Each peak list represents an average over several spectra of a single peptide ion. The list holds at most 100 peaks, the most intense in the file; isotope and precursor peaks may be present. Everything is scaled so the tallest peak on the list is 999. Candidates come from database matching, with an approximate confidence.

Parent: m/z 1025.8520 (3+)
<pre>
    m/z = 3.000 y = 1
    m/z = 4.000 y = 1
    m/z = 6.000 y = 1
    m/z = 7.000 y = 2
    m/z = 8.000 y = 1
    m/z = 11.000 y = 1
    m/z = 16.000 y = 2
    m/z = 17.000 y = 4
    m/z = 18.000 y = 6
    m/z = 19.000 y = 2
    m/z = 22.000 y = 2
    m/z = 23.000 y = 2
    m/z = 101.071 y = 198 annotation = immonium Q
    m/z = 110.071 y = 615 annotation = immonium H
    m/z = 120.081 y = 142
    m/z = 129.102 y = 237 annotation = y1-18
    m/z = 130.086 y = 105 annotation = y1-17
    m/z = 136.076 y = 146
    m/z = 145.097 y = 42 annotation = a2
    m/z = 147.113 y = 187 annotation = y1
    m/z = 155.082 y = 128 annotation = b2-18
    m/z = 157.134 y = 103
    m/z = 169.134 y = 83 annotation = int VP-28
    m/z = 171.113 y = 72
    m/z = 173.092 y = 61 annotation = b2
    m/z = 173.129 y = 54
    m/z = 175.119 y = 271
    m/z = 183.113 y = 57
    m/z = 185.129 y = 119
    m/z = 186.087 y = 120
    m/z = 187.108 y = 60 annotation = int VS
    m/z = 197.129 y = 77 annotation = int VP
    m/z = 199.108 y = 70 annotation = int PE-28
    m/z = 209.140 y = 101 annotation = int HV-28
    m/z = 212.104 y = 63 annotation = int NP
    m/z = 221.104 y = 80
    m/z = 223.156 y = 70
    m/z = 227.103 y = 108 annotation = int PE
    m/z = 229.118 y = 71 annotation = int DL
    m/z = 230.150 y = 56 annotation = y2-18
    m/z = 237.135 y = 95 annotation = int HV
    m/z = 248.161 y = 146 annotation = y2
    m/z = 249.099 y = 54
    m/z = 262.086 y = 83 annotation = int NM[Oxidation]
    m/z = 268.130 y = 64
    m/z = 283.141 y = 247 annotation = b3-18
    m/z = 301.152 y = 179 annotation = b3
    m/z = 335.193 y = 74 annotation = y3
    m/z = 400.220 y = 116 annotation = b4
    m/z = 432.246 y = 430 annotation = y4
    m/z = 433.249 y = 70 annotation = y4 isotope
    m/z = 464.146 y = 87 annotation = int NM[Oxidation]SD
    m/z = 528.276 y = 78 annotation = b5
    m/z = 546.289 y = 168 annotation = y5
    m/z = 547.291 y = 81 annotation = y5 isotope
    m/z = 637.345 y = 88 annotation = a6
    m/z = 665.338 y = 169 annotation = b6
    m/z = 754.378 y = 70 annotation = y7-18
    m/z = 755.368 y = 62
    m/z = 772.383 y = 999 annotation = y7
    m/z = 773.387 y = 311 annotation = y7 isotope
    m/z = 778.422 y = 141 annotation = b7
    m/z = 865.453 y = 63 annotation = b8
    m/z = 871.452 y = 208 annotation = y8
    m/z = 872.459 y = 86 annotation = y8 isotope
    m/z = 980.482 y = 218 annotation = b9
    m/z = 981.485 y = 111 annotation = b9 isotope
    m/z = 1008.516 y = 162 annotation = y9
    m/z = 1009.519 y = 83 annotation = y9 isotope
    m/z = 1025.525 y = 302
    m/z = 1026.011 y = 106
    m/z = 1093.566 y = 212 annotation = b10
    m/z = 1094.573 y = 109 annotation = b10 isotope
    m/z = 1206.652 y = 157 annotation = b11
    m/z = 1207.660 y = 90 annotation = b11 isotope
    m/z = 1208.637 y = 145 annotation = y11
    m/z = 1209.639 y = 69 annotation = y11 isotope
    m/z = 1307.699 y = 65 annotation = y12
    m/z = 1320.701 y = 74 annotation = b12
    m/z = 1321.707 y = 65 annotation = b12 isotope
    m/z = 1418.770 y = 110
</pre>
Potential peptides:
1) ATQVQHLSDLLNM[Oxidation]SDVVSLHVPENPSTK (0.99)
Modifications: oxidation on M13; Elemental formula: C131H215N37O46S; Bonds covered: 21 of 27; Species: Escherichia coli; Order not fixed by the main ion series: A1-T2, M13-V16, S18-L19, P22-E23

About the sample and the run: The sample material stems from Escherichia coli. Fragmentation type: HCD.